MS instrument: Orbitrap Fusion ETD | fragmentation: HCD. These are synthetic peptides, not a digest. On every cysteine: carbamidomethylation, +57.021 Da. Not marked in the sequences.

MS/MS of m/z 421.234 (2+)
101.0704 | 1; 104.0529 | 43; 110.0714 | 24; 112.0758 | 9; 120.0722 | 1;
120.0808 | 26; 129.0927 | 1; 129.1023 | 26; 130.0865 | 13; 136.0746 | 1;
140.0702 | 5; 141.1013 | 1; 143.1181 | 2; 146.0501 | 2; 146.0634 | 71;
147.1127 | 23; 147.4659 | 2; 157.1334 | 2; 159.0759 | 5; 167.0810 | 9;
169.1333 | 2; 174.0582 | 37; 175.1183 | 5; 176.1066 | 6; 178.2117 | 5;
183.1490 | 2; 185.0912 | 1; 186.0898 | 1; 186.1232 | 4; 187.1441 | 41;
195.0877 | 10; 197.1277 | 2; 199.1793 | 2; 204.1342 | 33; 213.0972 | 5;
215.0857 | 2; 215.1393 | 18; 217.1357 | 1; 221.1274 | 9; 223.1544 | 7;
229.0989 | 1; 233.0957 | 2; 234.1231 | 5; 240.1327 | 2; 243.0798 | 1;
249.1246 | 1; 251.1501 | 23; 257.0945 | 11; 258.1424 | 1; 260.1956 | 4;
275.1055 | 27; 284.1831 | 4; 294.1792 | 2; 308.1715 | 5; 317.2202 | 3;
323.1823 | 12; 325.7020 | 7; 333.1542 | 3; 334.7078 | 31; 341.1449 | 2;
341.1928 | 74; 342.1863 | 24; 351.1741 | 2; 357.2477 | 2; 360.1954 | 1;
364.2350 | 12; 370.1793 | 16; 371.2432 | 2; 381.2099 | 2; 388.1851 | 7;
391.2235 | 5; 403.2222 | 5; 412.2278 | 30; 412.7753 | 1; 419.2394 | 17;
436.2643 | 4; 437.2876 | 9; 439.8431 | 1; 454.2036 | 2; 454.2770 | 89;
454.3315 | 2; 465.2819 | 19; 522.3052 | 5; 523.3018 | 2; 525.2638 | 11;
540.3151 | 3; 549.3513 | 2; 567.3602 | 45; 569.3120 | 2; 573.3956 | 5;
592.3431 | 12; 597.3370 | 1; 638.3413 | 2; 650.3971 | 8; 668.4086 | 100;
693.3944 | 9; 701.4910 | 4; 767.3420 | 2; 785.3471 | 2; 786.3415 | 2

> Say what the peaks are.
  668.4086 y6
  454.2770 y4
  341.1928 y3
  146.0634 a1
  567.3602 y5
  104.0529 imm(M)
  187.1441 TL-28 internal
  174.0582 b1
  204.1342 y2
  334.7078 y6^2
  412.2278 precursor-18^2
  275.1055 b2
  129.1023 y1-18
  110.0714 imm(H)
  251.1501 LH internal
  147.1127 y1
  465.2819 TLLH internal
  215.1393 TL internal
  370.1793 b3-18
  130.0865 y1-17
  364.2350 LLH internal
  323.1823 y3-18
  257.0945 b2-18
  195.0877 HG internal
  650.3971 y6-18
  223.1544 LH-28 internal
  325.7020 y6-18^2
  308.1715 LHG internal
  186.1232 y2-18
  284.1831 y5^2
  436.2643 y4-18
  197.1277 TL-18 internal
  360.1954 a3

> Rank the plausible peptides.
[Acetyl]-MTLLHGK 0.90

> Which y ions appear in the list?
y1, y2, y3, y4, y5 and y6.

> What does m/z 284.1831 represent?
The peak at m/z 284.1831 is the ion y5^2, which here means the last 5 residues (LLHGK), charge 2+.

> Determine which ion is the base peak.
m/z 668.4086 is due to y6, that is, the last 6 residues (TLLHGK), charge 1+.